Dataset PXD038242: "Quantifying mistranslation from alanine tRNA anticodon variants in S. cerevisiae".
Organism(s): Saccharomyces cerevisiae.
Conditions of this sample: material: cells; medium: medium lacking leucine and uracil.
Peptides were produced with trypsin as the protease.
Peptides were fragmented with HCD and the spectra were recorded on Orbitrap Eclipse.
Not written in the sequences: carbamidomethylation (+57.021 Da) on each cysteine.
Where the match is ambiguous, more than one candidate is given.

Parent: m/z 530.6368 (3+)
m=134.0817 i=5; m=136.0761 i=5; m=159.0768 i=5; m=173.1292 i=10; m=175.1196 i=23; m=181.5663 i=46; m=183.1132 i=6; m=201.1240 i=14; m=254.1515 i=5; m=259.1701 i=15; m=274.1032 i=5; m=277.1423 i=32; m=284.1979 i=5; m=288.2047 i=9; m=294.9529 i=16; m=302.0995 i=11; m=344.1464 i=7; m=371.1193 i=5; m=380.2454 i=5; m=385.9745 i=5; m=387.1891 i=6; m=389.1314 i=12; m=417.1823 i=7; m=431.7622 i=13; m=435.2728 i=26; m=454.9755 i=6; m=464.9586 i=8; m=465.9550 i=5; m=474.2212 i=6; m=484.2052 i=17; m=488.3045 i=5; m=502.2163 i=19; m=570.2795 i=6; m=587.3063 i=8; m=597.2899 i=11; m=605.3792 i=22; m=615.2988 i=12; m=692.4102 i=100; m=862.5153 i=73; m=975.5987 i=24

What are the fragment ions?
y1 (175.1196); y2 (288.2047); y3 (435.2728); y4 (605.3792); y5 (692.4102); y6 (862.5153); y6(2+) (431.7622); y7 (975.5987); y7(2+) (488.3045); b2 (201.1240); b4 (387.1891); b5 (502.2163); b6 (615.2988); b2-H2O (183.1132); b3-H2O (254.1515); b5-H2O (484.2052); b6-H2O (597.2899); a2 (173.1292); a5 (474.2212); a6 (587.3063); SA internal (159.0768); SAD internal (274.1032); LK[Acetyl] internal (284.1979); ADD internal (302.0995); DDL internal (344.1464); SADD internal (389.1314)

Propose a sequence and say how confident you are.
1. LSADDLLK[Acetyl]SK[Acetyl]FIR: 0.90

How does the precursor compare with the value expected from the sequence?
Calc. m/z 530.6348, error +3.8 ppm.

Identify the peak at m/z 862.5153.
m/z 862.5153: y6, the last 6 residues (KSKFIR), charge 1+.

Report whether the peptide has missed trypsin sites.
It has none.